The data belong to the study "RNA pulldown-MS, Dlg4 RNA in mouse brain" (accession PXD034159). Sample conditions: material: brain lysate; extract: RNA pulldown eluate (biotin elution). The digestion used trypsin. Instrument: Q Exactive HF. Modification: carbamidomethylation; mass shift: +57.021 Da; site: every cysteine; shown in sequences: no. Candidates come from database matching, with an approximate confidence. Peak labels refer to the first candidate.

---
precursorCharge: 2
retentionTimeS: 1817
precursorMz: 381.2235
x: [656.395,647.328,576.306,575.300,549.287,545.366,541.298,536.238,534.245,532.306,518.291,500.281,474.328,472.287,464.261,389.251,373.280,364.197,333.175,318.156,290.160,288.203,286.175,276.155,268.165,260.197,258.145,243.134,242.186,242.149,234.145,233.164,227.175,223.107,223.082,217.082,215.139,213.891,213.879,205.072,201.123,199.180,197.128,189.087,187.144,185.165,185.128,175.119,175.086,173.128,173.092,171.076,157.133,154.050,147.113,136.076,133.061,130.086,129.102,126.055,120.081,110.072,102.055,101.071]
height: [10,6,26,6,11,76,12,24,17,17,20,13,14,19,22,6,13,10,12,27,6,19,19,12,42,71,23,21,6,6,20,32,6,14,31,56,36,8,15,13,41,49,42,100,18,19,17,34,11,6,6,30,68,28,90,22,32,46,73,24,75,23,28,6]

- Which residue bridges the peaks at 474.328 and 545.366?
  The gap amounts to 71.038; the matching residue is alanine (A) at residue mass 71.037.

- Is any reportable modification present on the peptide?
  No.

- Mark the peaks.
  y1 147.113, y2 260.197, y3 373.280, y4 474.328, y5 545.366, b2 217.082, y1-H2O 129.102, y1-NH3 130.086, y2-H2O 242.186, y6-H2O 656.395, a2 189.087, internal ATL-H2O 268.165, internal ATL 286.175, imm(E) 102.055

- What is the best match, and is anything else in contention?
  SEATLIK
Match confidence: very high, 99%
Lower-ranked matches: none found

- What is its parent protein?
  Disabled homolog 1 (Dab1, P97318), residues 27 to 33.